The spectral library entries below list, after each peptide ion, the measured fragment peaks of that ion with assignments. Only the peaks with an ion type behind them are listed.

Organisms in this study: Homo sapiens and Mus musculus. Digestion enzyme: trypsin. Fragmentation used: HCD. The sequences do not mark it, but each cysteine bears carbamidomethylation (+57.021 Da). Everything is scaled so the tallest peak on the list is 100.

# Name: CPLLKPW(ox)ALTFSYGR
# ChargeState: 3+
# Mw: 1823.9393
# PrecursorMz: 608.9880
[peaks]
moz = 120.081 | RelativeIntensity = 29 | assignment = F immonium
moz = 133.043 | RelativeIntensity = 40 | assignment = a1
moz = 136.076 | RelativeIntensity = 9 | assignment = Y immonium
moz = 175.119 | RelativeIntensity = 13 | assignment = y1
moz = 183.149 | RelativeIntensity = 11 | assignment = int. PL-CO
moz = 211.144 | RelativeIntensity = 19 | assignment = int. PL
moz = 230.096 | RelativeIntensity = 11 | assignment = a2
moz = 242.186 | RelativeIntensity = 11 | assignment = int. LK
moz = 258.090 | RelativeIntensity = 13 | assignment = b2
moz = 300.133 | RelativeIntensity = 13 | assignment = int. PW(ox)
moz = 371.174 | RelativeIntensity = 48 | assignment = b3
moz = 395.201 | RelativeIntensity = 14 | assignment = y3
moz = 456.263 | RelativeIntensity = 9 | assignment = a4
moz = 482.235 | RelativeIntensity = 50 | assignment = y4
moz = 484.258 | RelativeIntensity = 24 | assignment = b4
moz = 491.762 | RelativeIntensity = 8 | assignment = b8²⁺
moz = 602.980 | RelativeIntensity = 8 | assignment = prec-H2O³⁺
moz = 603.316 | RelativeIntensity = 13 | assignment = prec-NH3³⁺
moz = 607.304 | RelativeIntensity = 14 | assignment = y10²⁺
moz = 629.303 | RelativeIntensity = 64 | assignment = y5
moz = 671.352 | RelativeIntensity = 14 | assignment = y11²⁺
moz = 730.351 | RelativeIntensity = 100 | assignment = y6
moz = 843.436 | RelativeIntensity = 42 | assignment = y7
moz = 914.470 | RelativeIntensity = 32 | assignment = y8
moz = 982.513 | RelativeIntensity = 7 | assignment = b8
moz = 1116.548 | RelativeIntensity = 8 | assignment = y9
moz = 1213.599 | RelativeIntensity = 50 | assignment = y10
Est. probability: 85%

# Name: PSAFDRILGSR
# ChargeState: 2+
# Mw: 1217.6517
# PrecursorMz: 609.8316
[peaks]
moz = 112.087 | RelativeIntensity = 13 | assignment = R-NH3 immonium
moz = 120.081 | RelativeIntensity = 20 | assignment = F immonium
moz = 157.096 | RelativeIntensity = 17 | assignment = a2
moz = 158.091 | RelativeIntensity = 12 | assignment = y1-NH3
moz = 175.119 | RelativeIntensity = 58 | assignment = y1
moz = 185.092 | RelativeIntensity = 21 | assignment = b2
moz = 238.120 | RelativeIntensity = 13 | assignment = b3-H2O
moz = 351.224 | RelativeIntensity = 77 | assignment = y6²⁺
moz = 545.347 | RelativeIntensity = 15 | assignment = y5
moz = 561.308 | RelativeIntensity = 13 | assignment = y10²⁺
moz = 600.828 | RelativeIntensity = 100 | assignment = prec-H2O²⁺
moz = 601.322 | RelativeIntensity = 90 | assignment = prec-NH3²⁺
moz = 701.439 | RelativeIntensity = 12 | assignment = y6
moz = 799.442 | RelativeIntensity = 19 | assignment = y7-NH3
moz = 900.491 | RelativeIntensity = 12 | assignment = b8
moz = 946.515 | RelativeIntensity = 20 | assignment = y8-NH3
moz = 1017.550 | RelativeIntensity = 33 | assignment = y9-NH3
moz = 1044.552 | RelativeIntensity = 22 | assignment = b10
moz = 1104.577 | RelativeIntensity = 48 | assignment = y10-NH3
Est. probability: 99%